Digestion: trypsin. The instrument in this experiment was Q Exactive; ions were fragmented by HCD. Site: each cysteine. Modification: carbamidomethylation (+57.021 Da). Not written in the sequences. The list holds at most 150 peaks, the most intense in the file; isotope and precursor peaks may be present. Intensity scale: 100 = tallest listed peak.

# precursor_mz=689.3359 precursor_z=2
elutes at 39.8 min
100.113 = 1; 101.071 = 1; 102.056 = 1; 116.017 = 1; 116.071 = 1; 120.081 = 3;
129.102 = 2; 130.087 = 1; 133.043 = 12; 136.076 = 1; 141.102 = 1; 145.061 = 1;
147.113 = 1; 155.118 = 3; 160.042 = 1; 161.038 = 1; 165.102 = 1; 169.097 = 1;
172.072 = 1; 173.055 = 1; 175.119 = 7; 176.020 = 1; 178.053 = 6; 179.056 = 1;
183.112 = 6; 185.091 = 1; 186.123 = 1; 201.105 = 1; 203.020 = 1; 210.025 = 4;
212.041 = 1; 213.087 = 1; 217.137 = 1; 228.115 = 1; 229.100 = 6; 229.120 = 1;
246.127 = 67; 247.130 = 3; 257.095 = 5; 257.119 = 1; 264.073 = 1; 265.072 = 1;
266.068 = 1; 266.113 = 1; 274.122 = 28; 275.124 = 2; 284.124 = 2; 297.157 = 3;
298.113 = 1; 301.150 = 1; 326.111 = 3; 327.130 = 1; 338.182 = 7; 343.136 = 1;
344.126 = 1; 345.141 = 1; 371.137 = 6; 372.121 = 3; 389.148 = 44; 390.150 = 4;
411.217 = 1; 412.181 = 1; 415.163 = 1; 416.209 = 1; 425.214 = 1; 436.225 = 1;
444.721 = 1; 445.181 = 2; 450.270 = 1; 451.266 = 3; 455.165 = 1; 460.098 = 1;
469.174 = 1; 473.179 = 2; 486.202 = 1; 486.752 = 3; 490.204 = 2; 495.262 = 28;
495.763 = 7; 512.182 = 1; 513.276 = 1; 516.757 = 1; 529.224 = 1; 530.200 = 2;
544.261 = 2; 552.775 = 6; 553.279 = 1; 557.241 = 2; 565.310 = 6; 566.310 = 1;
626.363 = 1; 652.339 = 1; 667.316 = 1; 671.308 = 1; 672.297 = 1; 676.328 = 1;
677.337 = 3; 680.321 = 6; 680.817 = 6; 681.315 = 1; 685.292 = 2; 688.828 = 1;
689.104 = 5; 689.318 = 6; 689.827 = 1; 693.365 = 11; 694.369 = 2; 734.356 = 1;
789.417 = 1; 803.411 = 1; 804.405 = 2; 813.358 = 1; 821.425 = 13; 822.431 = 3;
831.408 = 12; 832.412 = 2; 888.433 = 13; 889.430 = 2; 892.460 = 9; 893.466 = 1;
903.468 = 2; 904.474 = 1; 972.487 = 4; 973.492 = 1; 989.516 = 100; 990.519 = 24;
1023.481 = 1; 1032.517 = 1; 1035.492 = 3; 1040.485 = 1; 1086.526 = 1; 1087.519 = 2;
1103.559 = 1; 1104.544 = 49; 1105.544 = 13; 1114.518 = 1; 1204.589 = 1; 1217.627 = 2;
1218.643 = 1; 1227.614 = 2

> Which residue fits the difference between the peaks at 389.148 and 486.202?
Taking the difference yields 97.054, in agreement with proline (P), residue mass 97.053.

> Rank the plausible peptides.
1. CLDPAQQNLYR (almost certain)

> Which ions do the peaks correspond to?
989.516	y(8)
246.127	a(2)
1104.544	y(9)
389.148	b(3)
274.122	b(2)
495.262	y(8)^2
990.519	y(8) M+1
1105.544	y(9) M+1
821.425	y(6)
133.043	a(1)
693.365	y(5)
892.460	y(7)
175.119	y(1)
338.182	y(2)
495.763	y(8)^2 M+1
565.310	y(4)
552.775	y(9)^2
680.817	p-NH3^2
371.137	b(3)-H2O
680.321	p-H2O^2
972.487	y(8)-NH3
390.150	b(3) M+1
297.157	internal PAQ
486.752	y(8)-NH3^2
247.130	a(2) M+1
451.266	y(3)
822.431	y(6) M+1
804.405	y(6)-NH3
557.241	b(5)
544.261	y(9)-NH3^2
1087.519	y(9)-NH3
694.369	y(5) M+1
275.124	b(2) M+1
685.292	b(6)
284.124	internal DPA
1217.627	y(10)
169.097	internal PA
893.466	y(7) M+1
553.279	y(9)^2 M+1
213.087	internal DP
141.102	internal PA-CO
425.214	internal PAQQ
185.091	internal DP-CO
681.315	p-NH3^2 M+1
412.181	internal DPAQ
136.076	Y immonium
652.339	internal PAQQNL
486.202	b(4)
973.492	y(8)-NH3 M+1
411.217	y(6)^2
101.071	Q immonium
1086.526	y(9)-H2O
813.358	b(7)
1040.485	b(9)
229.120	internal LD
566.310	y(4) M+1
Likely co-fragmented peptide: GGGGNFGPGPGSNFR [z=2] - b(3) 172.072, b(5) 343.136, b(6) 490.204, y(6) 677.337, y(7) 734.356, y(8) 831.408, y(9) 888.433